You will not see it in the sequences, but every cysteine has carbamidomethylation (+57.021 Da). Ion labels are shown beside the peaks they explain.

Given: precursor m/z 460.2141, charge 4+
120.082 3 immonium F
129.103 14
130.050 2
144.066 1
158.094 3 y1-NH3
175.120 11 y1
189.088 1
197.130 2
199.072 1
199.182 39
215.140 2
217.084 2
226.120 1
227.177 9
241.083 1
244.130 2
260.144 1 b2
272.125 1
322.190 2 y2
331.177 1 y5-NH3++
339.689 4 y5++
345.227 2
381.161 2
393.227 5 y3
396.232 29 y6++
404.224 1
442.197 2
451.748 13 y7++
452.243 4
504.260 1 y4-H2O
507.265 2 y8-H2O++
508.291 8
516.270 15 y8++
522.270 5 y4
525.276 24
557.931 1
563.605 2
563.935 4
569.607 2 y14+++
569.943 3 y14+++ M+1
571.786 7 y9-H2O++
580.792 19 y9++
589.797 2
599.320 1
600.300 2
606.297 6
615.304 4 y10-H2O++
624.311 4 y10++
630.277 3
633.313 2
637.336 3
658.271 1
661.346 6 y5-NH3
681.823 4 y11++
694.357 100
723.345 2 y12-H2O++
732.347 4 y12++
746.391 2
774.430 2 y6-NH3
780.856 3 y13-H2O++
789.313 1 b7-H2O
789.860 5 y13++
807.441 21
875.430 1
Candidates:
- MKDTDSEEE(-h2o)IREAFR (confidence 75%)
- MKDTDSE(-h2o)EEIREAFR (confidence 5%)
Observed mass: 1836.827 Da

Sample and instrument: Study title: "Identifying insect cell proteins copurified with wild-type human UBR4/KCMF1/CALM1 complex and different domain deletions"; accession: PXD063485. Source organism: Trichoplusia ni. Sample conditions: strain: High Five cells; material: purified recombinant human UBR4/KCMF1/CALM1 complex with copurified insect proteins; extract: HisTrap affinity and size-exclusion purification. The digestion used trypsin. Instrument and fragmentation method: Orbitrap Exploris 480, HCD.